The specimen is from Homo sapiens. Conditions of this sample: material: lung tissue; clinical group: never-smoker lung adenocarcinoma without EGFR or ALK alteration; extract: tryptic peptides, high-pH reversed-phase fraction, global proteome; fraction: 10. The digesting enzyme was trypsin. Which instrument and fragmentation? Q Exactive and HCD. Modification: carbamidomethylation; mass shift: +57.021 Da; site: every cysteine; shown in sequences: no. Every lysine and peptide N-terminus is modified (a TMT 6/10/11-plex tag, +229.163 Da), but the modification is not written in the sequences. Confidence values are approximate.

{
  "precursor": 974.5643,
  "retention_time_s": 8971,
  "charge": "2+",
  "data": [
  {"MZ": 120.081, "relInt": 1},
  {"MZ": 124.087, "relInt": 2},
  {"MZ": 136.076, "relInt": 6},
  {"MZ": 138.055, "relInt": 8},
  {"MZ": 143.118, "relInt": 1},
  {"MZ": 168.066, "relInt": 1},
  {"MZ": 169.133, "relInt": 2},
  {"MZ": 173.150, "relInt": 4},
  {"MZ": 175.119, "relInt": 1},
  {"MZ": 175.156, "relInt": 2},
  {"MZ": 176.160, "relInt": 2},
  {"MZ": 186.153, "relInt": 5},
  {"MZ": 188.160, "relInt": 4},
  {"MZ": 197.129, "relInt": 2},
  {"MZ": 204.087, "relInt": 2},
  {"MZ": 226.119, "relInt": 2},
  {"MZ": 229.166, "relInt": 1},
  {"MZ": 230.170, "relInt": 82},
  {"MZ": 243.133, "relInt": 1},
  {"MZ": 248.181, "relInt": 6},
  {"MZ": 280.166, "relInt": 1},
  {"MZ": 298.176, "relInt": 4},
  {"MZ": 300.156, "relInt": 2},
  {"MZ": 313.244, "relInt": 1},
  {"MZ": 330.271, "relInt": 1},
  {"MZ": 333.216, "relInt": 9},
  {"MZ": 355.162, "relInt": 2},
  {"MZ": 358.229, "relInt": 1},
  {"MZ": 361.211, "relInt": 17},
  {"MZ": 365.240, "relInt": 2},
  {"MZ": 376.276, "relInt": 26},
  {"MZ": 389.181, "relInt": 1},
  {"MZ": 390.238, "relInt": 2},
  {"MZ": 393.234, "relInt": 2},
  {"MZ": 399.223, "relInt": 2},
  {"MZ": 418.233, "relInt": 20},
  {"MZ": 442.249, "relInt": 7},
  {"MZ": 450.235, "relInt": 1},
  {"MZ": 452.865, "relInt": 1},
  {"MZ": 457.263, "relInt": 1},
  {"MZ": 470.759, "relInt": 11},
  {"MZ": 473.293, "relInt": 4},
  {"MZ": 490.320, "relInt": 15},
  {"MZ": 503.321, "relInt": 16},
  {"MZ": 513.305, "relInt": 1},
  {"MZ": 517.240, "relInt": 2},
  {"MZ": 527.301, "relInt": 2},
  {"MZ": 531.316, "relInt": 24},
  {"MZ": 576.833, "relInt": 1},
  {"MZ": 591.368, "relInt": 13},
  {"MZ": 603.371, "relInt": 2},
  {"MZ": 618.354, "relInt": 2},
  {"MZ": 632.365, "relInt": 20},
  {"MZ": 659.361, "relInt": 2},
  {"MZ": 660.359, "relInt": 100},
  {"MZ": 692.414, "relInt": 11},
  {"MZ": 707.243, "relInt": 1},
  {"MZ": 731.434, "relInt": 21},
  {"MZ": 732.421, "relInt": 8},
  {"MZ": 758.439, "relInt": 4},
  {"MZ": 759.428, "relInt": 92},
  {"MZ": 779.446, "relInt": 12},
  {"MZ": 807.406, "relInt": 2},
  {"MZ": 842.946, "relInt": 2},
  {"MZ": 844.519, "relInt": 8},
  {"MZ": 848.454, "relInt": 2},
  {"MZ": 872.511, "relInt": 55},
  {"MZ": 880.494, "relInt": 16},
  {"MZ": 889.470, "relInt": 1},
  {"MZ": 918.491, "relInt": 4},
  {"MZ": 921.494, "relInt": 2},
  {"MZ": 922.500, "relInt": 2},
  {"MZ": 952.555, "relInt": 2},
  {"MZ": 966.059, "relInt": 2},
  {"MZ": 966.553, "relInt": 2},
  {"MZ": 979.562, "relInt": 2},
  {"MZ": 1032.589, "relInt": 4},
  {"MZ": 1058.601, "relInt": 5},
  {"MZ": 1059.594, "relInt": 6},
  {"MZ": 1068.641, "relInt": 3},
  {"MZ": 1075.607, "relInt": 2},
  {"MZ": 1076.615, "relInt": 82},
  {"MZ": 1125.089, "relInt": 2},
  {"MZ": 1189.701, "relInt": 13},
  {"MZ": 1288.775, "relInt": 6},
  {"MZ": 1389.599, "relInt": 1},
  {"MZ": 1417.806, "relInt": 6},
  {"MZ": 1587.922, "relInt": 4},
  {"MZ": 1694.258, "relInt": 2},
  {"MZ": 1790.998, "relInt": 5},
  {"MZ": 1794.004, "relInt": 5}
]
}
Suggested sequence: MGLEVIPVTSTTNK, probability 0.99
PTMs: only the fixed ones
Elemental formula: C80[13C]8H152N18[15N]2O26S
Calculated monoisotopic mass: 1947.1116 Da
Precursor mass error: +1.2 ppm
Intensity explained: 83%
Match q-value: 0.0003
From protein: Pre-mRNA 3'-end-processing factor FIP1 (FIP1L1, Q6UN15)
Residues: 197-210
Protein's organism: Homo sapiens
Precursor neutral mass: 1947.114 Da
Fragment ions: y1 +K = 376.276, y2 +N = 490.320, y3 +T = 591.368, y4 +T = 692.414, y5 +S = 779.446, y6 +T = 880.494, y7 +V = 979.562, y8 +P = 1076.615, y9 +I = 1189.701, y10 +V = 1288.775, y11 +E = 1417.806, y13 +GL = 1587.922, b1 +M = 361.211, b2 +G = 418.233, b3 +L = 531.316, b4 +E = 660.359, b5 +V = 759.428, b6 +I = 872.511, b8 +PV = 1068.641, y2-NH3 = 473.293, y8-H2O = 1058.601, y8-NH3 = 1059.594, b3-H2O = 513.305, a1 = 333.216, a2 = 390.238, a3 = 503.321, a4 = 632.365, a5 = 731.434, a6 = 844.519, precursor-NH3²⁺ = 966.059, int. PV-CO = 169.133, int. PV = 197.129, int. LE = 243.133, int. PVT-H2O = 280.166, int. PVT = 298.176, int. GLE = 300.156, int. GLEV = 399.223, cleaved tag = 230.170, precursor-NH3²⁺ M+1 = 966.553